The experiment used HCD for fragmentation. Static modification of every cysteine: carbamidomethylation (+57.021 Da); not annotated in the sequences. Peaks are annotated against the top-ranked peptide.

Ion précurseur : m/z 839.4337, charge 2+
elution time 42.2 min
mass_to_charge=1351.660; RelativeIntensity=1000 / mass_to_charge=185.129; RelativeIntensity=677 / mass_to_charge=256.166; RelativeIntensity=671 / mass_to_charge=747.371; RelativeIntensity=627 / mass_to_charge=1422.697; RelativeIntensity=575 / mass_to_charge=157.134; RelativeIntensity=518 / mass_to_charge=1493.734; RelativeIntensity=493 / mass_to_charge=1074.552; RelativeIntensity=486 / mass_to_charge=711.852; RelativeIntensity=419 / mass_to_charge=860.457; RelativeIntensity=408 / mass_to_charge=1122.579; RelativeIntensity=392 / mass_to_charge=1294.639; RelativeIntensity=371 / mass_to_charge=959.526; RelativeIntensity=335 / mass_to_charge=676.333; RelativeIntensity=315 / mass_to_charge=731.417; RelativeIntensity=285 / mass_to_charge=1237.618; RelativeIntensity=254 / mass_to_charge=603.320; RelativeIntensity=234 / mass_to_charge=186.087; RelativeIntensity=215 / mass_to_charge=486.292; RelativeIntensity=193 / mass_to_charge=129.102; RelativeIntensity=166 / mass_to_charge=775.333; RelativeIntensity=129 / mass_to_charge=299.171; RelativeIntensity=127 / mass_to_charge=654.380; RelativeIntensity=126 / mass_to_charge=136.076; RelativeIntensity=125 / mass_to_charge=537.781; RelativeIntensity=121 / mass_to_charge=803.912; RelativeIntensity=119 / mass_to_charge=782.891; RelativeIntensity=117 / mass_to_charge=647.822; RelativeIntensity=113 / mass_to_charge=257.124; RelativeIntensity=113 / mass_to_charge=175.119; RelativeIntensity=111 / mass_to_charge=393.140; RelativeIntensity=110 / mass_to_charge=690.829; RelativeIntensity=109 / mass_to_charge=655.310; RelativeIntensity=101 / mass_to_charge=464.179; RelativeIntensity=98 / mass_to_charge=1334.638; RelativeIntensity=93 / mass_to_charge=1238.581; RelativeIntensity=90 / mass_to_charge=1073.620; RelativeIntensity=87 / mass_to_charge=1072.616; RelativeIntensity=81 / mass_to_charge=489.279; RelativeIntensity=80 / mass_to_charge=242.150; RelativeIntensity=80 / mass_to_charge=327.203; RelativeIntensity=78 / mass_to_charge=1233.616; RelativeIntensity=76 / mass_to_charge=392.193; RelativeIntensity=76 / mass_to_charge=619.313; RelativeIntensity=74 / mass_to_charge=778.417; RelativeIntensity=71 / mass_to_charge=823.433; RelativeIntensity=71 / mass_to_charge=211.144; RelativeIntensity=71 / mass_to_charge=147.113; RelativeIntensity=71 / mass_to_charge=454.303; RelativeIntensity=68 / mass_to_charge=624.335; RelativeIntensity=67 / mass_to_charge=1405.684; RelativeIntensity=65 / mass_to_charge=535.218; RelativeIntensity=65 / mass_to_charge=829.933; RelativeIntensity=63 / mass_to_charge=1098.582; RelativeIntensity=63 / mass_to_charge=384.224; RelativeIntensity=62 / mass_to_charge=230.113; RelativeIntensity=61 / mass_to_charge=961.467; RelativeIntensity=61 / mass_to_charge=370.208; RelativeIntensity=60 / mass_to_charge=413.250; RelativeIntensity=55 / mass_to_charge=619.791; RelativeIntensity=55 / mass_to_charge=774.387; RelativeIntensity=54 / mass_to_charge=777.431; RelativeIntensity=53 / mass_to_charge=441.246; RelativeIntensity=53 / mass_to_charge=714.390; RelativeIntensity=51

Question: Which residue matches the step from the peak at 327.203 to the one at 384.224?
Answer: With a residue mass of 57.021, glycine (G) matches the gap of 57.021.

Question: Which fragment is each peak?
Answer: 1351.660 y(12), 185.129 b(2), 256.166 b(3), 747.371 y(14)++, 1422.697 y(13), 157.134 a(2), 1493.734 y(14), 1074.552 y(9), 711.852 y(13)++, 860.457 y(7), 1294.639 y(11), 959.526 y(8), 676.333 y(12)++, 731.417 y(6), 1237.618 y(10), 603.320 y(5), 186.087 int(AGG), 136.076 immonium Y, 537.781 y(9)++, 803.912 y(15)++, 647.822 y(11)++, 257.124 int(AAGG), 393.140 int(GGYD), 1334.638 y(12)-NH3, 489.279 y(4), 327.203 b(4), 619.313 y(10)++, 384.224 b(5), 413.250 a(6), 441.246 b(6), 714.390 y(6)-NH3

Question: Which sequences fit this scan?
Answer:
1. ALAAGGYDVEKNNSRI [almost certain]